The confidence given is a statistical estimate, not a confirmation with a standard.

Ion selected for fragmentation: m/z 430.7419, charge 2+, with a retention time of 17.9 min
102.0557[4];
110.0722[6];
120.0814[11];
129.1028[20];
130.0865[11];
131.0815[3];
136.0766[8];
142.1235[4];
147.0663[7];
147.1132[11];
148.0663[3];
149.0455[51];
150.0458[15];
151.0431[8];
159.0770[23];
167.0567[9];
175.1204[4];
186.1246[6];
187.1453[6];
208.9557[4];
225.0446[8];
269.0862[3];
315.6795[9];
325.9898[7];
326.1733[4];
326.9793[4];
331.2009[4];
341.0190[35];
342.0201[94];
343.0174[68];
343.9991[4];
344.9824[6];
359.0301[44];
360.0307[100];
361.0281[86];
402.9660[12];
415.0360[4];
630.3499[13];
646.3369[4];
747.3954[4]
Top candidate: LTLDSPSK
How sure: fairly confident, 90%
Not ruled out: none close
Modified residues: none
Precursor error: +4.8 ppm
Neutral mass: 859.469 Da
Stretches of unproven order: L3-S5, P6-S7
Fragment annotation:
102.0557[4] <unassigned>;
110.0722[6] <unassigned>;
120.0814[11] <unassigned>;
129.1028[20] <y1-H2O>;
130.0865[11] <y1-NH3>;
131.0815[3] <unassigned>;
136.0766[8] <unassigned>;
142.1235[4] <unassigned>;
147.0663[7] <unassigned>;
147.1132[11] <y1>;
148.0663[3] <unassigned>;
149.0455[51] <unassigned>;
150.0458[15] <unassigned>;
151.0431[8] <unassigned>;
159.0770[23] <unassigned>;
167.0567[9] <unassigned>;
175.1204[4] <unassigned>;
186.1246[6] <unassigned>;
187.1453[6] <a2>;
208.9557[4] <unassigned>;
225.0446[8] <unassigned>;
269.0862[3] <unassigned>;
315.6795[9] <unassigned>;
325.9898[7] <unassigned>;
326.1733[4] <unassigned>;
326.9793[4] <unassigned>;
331.2009[4] <y3>;
341.0190[35] <unassigned>;
342.0201[94] <unassigned>;
343.0174[68] <unassigned>;
343.9991[4] <unassigned>;
344.9824[6] <unassigned>;
359.0301[44] <unassigned>;
360.0307[100] <unassigned>;
361.0281[86] <unassigned>;
402.9660[12] <unassigned>;
415.0360[4] <unassigned>;
630.3499[13] <unassigned>;
646.3369[4] <y6>;
747.3954[4] <y7>

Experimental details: Species of origin: Saccharomyces cerevisiae. Protease used: trypsin. The fragments were produced by HCD.